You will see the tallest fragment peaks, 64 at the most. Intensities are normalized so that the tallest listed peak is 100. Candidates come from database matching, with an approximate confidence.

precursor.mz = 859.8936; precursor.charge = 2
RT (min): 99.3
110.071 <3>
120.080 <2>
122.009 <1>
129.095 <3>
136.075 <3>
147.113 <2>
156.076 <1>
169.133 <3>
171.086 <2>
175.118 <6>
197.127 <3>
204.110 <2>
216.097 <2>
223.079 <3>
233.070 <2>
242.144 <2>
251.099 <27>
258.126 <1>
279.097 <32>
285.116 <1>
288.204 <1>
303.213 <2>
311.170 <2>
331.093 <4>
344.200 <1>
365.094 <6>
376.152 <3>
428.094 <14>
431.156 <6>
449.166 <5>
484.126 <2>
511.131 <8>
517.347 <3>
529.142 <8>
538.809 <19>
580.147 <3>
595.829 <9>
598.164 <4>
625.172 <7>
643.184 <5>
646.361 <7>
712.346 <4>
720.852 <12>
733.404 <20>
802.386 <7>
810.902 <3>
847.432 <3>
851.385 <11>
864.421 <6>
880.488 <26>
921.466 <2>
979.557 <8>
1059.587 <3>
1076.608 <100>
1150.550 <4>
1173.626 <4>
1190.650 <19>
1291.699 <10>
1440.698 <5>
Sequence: DYC[+45.9877]TNPVFSETLKR, probability 99%
Modified residues: methylthio (MMTS) blocking on C3
Chemical formula: C74H115N19O24S2
Monoisotopic mass: 1717.7804 Da
Mass error: -4.5 ppm
Backbone bonds with an ion: 10 of 13
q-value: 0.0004
Protein: Zinc metalloproteinase (HPBE_LOCUS23140, A0A183GKC3)
Position in protein: 533-546
Precursor neutral mass: 1717.773 Da
Ion assignments: 120.080 -> immonium F, 136.075 -> immonium Y, 169.133 -> int(PV-CO), 175.118 -> y1, 197.127 -> int(PV), 216.097 -> int(TN), 279.097 -> b2, 303.213 -> y2, 311.170 -> int(NPV), 365.094 -> int(C[+45.9877]TN), 428.094 -> b3, 511.131 -> b4-H2O, 517.347 -> y4, 529.142 -> b4, 538.809 -> y9^2, 595.829 -> y10^2, 625.172 -> b5-H2O, 643.184 -> b5, 720.852 -> y12^2, 802.386 -> y13^2, 851.385 -> parent-NH3^2, 880.488 -> y7, 979.557 -> y8, 1059.587 -> y9-NH3, 1076.608 -> y9, 1173.626 -> y10-NH3, 1190.650 -> y10, 1291.699 -> y11, 1440.698 -> y12

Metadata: Species sampled: Heligmosomoides polygyrus bakeri. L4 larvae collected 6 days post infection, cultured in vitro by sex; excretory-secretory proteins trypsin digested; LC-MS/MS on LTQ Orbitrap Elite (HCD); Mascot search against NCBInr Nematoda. Conditions of this sample: material: excretory-secretory products; time: L4 stage (6 days post infection). Enzymatic digestion was performed using trypsin. MS/MS acquired on LTQ Orbitrap Elite.